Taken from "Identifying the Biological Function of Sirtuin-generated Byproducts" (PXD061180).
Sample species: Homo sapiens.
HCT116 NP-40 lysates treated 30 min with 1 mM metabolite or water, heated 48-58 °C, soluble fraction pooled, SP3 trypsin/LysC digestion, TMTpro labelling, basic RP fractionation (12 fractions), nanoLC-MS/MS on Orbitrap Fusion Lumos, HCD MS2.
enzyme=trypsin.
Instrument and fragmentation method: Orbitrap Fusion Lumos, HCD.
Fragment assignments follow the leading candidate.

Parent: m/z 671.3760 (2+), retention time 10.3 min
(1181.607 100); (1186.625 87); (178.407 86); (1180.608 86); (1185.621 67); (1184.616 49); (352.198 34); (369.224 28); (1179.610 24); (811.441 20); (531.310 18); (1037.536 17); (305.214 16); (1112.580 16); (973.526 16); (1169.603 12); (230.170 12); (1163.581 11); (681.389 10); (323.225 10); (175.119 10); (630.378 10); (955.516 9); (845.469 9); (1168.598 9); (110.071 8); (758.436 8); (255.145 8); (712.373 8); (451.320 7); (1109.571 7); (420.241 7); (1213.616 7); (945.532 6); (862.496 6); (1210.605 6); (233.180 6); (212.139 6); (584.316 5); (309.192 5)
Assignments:
- 175.119: y1 +R
- 369.224: y3 +PP
- 584.316: y5 +SQ
- 712.373: y6 +Q
- 811.441: y7 +V
- 531.310: b2 +(tmtpro)-PE
- 630.378: b3 +V
- 758.436: b4 +Q
- 845.469: b5 +S
- 973.526: b6 +Q
- 255.145: y2-NH3
- 352.198: y3-NH3
- 955.516: b6-H2O
- 945.532: a6
- 305.214: whole tag
Sequences that fit: {"(tmtpro)-PEVQSQPPR": 0.99}
Modified residues: a TMTpro tag on the N-terminus
Chemical formula: C52[13C]7H97N15[15N]2O18
Theoretical neutral mass: 1340.7373 Da
Mass error: +0.1 ppm
Intensity explained: 24%
Backbone bonds with an ion: 6 of 8
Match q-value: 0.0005
From protein: Ras GTPase-activating protein-binding protein 2 (G3BP2, Q9UN86)
Residues: 282-290
Order taken from the database: P1-E2